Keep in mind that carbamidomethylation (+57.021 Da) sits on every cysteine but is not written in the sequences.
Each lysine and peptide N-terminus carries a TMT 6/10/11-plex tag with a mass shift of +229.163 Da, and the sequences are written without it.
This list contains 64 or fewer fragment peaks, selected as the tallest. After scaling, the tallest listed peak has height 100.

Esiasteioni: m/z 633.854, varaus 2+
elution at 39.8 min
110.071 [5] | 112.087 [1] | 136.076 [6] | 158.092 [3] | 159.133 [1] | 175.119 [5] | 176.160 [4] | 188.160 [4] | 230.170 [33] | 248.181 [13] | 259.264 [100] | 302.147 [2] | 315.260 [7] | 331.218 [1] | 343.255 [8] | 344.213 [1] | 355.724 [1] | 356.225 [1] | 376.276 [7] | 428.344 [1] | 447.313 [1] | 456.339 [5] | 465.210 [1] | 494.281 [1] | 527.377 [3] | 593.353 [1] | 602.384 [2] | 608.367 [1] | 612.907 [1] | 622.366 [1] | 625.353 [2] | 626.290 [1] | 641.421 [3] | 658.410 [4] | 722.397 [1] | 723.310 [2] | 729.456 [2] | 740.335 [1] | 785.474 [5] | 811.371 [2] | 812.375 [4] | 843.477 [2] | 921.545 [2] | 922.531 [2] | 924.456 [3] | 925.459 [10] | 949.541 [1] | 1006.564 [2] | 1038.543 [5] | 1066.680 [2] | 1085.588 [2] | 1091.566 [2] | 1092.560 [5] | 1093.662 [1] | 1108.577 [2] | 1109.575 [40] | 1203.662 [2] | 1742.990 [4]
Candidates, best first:
1. LLANSGYGSR (confidence 0.99)
PTMs: only the fixed ones
Chemical formula: C52[13C]4H92N15[15N]O17
Calculated mass: 1265.6931 Da
Matched intensity: 28%
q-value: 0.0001
Protein match: Uncharacterized RNA pseudouridine synthase YtzG (ytzG, O32068)
Residues: 6-15
Fragment assignments: 230.170 (tag ion), 343.255 (b1), 315.260 (a1), 136.076 (imm. Y), 456.339 (b2), 175.119 (y1), 785.474 (b6), 924.456 (y9), 527.377 (b3), 158.092 (y1-NH3), 641.421 (b4), 302.147 (y3-NH3), 811.371 (y8), 723.310 (y7-NH3), 465.210 (y4-NH3), 740.335 (y7), 112.087 (imm. R-NH3), 626.290 (y6), 428.344 (a2)

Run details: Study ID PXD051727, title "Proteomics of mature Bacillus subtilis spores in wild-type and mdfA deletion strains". Sample source (organism): Bacillus subtilis PY79. Conditions of this sample: strain: PY79; material: mature spores; extract: high pH reversed-phase peptide fraction; fraction: 5. Digest: trypsin. Note that the instrument was Orbitrap Fusion.